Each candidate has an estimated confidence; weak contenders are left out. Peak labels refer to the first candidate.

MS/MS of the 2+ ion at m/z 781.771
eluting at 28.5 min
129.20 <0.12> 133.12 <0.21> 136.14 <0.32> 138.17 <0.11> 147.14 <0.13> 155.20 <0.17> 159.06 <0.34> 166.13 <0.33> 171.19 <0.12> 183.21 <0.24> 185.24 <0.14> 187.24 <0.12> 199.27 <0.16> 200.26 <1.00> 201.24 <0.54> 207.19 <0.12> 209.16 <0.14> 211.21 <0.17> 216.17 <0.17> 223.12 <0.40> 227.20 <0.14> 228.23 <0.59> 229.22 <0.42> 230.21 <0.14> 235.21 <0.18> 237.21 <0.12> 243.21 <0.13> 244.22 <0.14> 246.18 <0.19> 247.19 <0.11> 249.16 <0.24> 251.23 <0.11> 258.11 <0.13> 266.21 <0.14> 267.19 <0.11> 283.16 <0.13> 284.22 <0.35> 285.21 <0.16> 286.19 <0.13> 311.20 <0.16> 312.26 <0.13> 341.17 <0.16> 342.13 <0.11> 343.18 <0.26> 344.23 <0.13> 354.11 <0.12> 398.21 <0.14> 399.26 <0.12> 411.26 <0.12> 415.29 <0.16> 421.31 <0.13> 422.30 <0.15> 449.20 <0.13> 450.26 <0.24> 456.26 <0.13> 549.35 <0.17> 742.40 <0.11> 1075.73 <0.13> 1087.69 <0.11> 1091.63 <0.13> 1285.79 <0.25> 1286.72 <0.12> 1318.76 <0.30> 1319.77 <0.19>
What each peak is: y1 at 166.13, y2 at 223.12, y3 at 354.11, y4 at 411.26, y5-18 at 450.26, b4-18 at 211.21, b7-18 at 456.26
Top candidate: GGGGMGGMGGMGGMGGMGM[Oxidation]
Confidence: leaning
Not ruled out: GGGGMGGMGGMGGMGGM[Oxidation]GM, doubtful
Positional isomers that this scan does not fully resolve.
Protein: Heat shock protein 60A (409384, A0A7M7R753)
Species: Apis mellifera

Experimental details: The sample originates from Apis mellifera. Sample details: material: hemocytes; extract: cell-surface tryptic shaving peptides. Proteolytic enzyme: trypsin. Run on Orbitrap Exploris 240, fragmented with HCD. Fragment masses are of low resolution, good to about 0.5 m/z.